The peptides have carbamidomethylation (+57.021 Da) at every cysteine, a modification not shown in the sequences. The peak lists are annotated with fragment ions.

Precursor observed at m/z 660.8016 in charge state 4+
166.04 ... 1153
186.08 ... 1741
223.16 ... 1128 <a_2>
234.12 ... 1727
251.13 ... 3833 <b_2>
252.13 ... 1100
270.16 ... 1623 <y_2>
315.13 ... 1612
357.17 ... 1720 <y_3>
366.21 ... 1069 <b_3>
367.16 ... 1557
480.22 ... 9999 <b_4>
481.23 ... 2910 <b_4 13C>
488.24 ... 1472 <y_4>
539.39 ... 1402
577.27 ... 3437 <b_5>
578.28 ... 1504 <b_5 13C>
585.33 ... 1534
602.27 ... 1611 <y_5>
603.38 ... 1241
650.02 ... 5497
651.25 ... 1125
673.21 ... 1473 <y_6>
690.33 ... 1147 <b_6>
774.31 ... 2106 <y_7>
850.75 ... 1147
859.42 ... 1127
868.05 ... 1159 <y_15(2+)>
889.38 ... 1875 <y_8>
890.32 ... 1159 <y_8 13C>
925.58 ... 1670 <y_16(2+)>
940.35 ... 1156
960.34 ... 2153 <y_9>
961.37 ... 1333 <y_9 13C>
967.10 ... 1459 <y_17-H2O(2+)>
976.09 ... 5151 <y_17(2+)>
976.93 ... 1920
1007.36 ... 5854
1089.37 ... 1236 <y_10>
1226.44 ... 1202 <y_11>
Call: LHDNPLTDENK[+8.0142]EHEADTANMSDK[+8.0142]
ID confidence: near certain, 99%
Mods: a heavy SILAC label on K11 and a heavy SILAC label on K23 | Molecular formula: C94[13C]12H166N28[15N]4O44S | Calculated mass: 2639.1740 Da | Share of listed intensity explained: 63% | Cleavages seen: 17 of 22 | Source protein: N-alpha-acetyltransferase 15, NatA auxiliary subunit (NAA15, Q9BXJ9) | Residues: 568-590 | Stretches of unproven order: L1-H2, E9-E12, D22-K23

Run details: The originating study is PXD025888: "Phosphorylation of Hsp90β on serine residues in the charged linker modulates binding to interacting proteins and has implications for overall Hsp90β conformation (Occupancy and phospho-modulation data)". The material is from Homo sapiens. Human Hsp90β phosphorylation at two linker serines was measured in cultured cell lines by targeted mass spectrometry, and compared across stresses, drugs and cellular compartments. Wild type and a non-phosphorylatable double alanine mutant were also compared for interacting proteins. Tandem mass spectra were obtained on Orbitrap Fusion. Fragment masses are of low resolution, good to about 0.5 m/z.